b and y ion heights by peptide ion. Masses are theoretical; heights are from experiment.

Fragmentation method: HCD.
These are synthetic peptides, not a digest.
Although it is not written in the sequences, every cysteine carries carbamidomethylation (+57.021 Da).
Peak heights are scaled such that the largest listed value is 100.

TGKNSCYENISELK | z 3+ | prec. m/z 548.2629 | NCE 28
147.113[14] (y_1)
159.076[6] (b_2)
244.627[2] (b_5^2+)
260.197[29] (y_2)
287.171[3] (b_3)
295.181[2] (y_5^2+)
324.642[14] (b_6^2+)
389.239[8] (y_3)
401.214[5] (b_4)
406.174[12] (b_7^2+)
470.695[21] (b_8^2+)
476.271[81] (y_4)
488.246[8] (b_5)
498.256[6] (y_8^2+)
527.717[18] (b_9^2+)
578.271[3] (y_9^2+)
584.259[8] (b_10^2+)
589.356[35] (y_5)
627.775[2] (b_11^2+)
648.277[43] (b_6)
692.296[3] (b_12^2+)
703.398[100] (y_6)
742.856[11] (y_12^2+)
771.367[29] (y_13^2+)
811.340[19] (b_7)
832.441[53] (y_7)
940.383[11] (b_8)
995.504[21] (y_8)
1054.426[13] (b_9)
1356.610[1] (y_11)

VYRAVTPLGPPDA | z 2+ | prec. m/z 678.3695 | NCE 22
263.139[2] (b_2)
302.135[9] (y_3)
399.187[100] (y_4)
419.240[8] (b_3)
456.209[64] (y_5)
479.279[7] (b_9^2+)
490.277[3] (b_4)
527.806[27] (b_10^2+)
569.293[2] (y_6)
576.332[9] (b_11^2+)
589.346[45] (b_5)
628.835[2] (y_12^2+)
633.846[11] (b_12^2+)
666.346[72] (y_7)
690.393[74] (b_6)
767.393[35] (y_8)
866.462[1] (y_9)
900.530[59] (b_8)
937.499[4] (y_10)
957.552[78] (b_9)
1054.604[3] (b_10)
1093.600[3] (y_11)

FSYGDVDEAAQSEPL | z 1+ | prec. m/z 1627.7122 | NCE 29
229.155[50] (y_2)
398.171[23] (b_3)
570.219[35] (b_5)
573.288[7] (y_5)
644.325[7] (y_6)
669.288[47] (b_6)
784.315[66] (b_7)
913.357[66] (b_8)
984.395[100] (b_9)
1055.432[86] (b_10)
1183.490[98] (b_11)
1270.522[40] (b_12)
1399.565[53] (b_13)

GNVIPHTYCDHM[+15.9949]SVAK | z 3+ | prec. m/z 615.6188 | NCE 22
172.072[8] (b_2)
271.140[23] (b_3)
344.676[1] (y_6^2+)
384.224[8] (b_4)
682.790[3] (y_11^2+)
731.316[100] (y_12^2+)
787.858[24] (y_13^2+)
837.392[11] (y_14^2+)
849.872[3] (b_15^2+)

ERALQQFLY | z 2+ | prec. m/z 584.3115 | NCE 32
182.081[30] (y_1)
286.151[2] (b_2)
295.165[20] (y_2)
299.669[10] (b_5^2+)
357.188[1] (b_3)
363.698[21] (b_6^2+)
437.233[13] (b_7^2+)
470.272[8] (b_4)
598.331[33] (b_5)
726.389[91] (b_6)
873.458[100] (b_7)
986.542[28] (b_8)